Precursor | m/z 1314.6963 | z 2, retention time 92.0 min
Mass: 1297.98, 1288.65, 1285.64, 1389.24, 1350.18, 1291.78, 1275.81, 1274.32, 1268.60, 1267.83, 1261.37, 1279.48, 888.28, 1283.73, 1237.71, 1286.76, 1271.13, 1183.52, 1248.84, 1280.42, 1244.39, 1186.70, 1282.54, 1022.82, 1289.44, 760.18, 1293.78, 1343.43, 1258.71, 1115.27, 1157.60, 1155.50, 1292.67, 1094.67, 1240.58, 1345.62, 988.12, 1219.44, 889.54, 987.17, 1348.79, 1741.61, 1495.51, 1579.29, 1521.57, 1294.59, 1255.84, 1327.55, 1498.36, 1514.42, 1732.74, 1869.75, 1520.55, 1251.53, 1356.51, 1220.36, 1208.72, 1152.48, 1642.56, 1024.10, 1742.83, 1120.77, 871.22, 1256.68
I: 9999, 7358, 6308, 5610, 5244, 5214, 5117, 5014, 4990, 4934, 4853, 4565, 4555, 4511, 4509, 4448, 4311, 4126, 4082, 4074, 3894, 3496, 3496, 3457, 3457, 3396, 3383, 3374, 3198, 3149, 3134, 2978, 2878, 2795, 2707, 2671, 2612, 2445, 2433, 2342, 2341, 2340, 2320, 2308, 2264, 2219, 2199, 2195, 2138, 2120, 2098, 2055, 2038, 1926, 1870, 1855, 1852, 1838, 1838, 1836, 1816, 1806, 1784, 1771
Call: VLLDGSPESPLEYIQVQIANVESK 0.90
Modified residues: none
Formula: C117H190N28O40
Monoisotopic mass: 2627.3694 Da
Precursor mass error: +3.3 ppm
Explained intensity: 12%
Cleavages seen: 7 of 23
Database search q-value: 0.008
Neutral mass: 2627.378 Da
Peak assignments:
760.18	y7
888.28	y8
1520.55	y13
1022.82	y18^2+
1094.67	y20^2+
1208.72	y22^2+
1237.71	b12
1521.57	y13 13C

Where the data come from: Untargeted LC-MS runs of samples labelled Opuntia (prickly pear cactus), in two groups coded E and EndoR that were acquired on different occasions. The digesting enzyme was trypsin. Fragment ions were generated by CID. MS2 resolution: low (0.5 m/z tolerance).